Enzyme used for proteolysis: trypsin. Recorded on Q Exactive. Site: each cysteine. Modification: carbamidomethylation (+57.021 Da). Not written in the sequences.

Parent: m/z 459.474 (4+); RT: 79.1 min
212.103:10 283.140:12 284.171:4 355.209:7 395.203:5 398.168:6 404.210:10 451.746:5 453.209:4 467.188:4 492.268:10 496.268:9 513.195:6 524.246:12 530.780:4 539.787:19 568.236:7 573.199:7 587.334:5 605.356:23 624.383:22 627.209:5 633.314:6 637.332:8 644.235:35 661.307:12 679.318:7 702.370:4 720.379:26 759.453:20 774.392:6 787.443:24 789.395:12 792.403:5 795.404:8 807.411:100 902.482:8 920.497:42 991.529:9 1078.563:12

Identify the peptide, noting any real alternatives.
DDMPNALSALSDLHAHK
How sure: 0.99

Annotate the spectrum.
{"internal PN": 212.103, "internal PNA": 283.140, "y2": 284.171, "y3": 355.209, "y7-H2O²⁺": 395.203, "y7²⁺": 404.210, "y8-H2O²⁺": 451.746, "internal SDLH": 453.209, "y4": 492.268, "y9²⁺": 496.268, "y10-H2O²⁺": 530.780, "y10²⁺": 539.787, "b5": 573.199, "y5": 605.356, "b6-NH3": 627.209, "b6": 644.235, "y6-H2O": 702.370, "y6": 720.379, "y7-H2O": 789.395, "y7": 807.411, "y8-H2O": 902.482, "y8": 920.497, "y9": 991.529, "y10": 1078.563}